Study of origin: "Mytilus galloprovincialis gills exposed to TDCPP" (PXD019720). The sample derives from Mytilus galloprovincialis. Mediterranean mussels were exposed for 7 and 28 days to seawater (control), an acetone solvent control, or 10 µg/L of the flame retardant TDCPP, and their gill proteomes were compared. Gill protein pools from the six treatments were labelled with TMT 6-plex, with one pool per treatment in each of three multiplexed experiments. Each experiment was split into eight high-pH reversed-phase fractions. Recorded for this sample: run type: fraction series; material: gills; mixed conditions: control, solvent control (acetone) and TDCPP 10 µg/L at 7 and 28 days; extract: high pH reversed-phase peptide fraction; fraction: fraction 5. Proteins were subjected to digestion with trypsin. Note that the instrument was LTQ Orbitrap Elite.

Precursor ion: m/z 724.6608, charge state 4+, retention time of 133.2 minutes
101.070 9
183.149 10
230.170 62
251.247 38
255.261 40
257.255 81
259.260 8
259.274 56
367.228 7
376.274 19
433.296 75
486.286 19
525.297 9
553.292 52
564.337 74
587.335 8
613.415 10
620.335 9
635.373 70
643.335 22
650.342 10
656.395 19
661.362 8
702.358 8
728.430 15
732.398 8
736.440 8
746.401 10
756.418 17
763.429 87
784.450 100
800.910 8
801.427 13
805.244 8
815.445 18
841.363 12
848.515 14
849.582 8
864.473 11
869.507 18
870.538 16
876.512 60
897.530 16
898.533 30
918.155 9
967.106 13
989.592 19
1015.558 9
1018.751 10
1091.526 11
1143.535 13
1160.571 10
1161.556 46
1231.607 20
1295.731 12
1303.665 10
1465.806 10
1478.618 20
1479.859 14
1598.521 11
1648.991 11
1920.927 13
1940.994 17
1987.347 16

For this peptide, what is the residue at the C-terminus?
K, lysine.

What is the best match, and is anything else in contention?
{"(tmt)-HGEPILILNK(tmt)DDVETQAMGK(tmt)": "99%"}

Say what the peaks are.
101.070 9 immonium Q
183.149 10 ?
230.170 62 whole tag
251.247 38 ?
255.261 40 ?
257.255 81 ?
259.260 8 ?
259.274 56 ?
367.228 7 b_1
376.274 19 y_1
433.296 75 y_2
486.286 19 ?
525.297 9 a_3
553.292 52 b_3
564.337 74 y_3
587.335 8 internal NK(tmt)D
613.415 10 ?
620.335 9 ?
635.373 70 y_4
643.335 22 ?
650.342 10 b_4
656.395 19 ?
661.362 8 ?
702.358 8 internal NK(tmt)DD
728.430 15 ?
732.398 8 ?
736.440 8 ?
746.401 10 y_5-NH3
756.418 17 ?
763.429 87 b_5
784.450 100 ?
800.910 8 ?
801.427 13 ?
805.244 8 ?
815.445 18 ?
841.363 12 ?
848.515 14 a_6
849.582 8 ?
864.473 11 y_6
869.507 18 ?
870.538 16 ?
876.512 60 b_6
897.530 16 ?
898.533 30 ?
918.155 9 ?
967.106 13 ?
989.592 19 b_7
1015.558 9 ?
1018.751 10 ?
1091.526 11 ?
1143.535 13 ?
1160.571 10 ?
1161.556 46 ?
1231.607 20 ?
1295.731 12 ?
1303.665 10 ?
1465.806 10 ?
1478.618 20 ?
1479.859 14 ?
1598.521 11 ?
1648.991 11 ?
1920.927 13 ?
1940.994 17 ?
1987.347 16 ?
Looks chimeric with: (tmt)-AANIGAGLIANDQAAINSTR [z=3] - b_3 486.286, b_5 656.395, y_6 661.362, y_7 732.398, b_7 784.450, b_8 897.530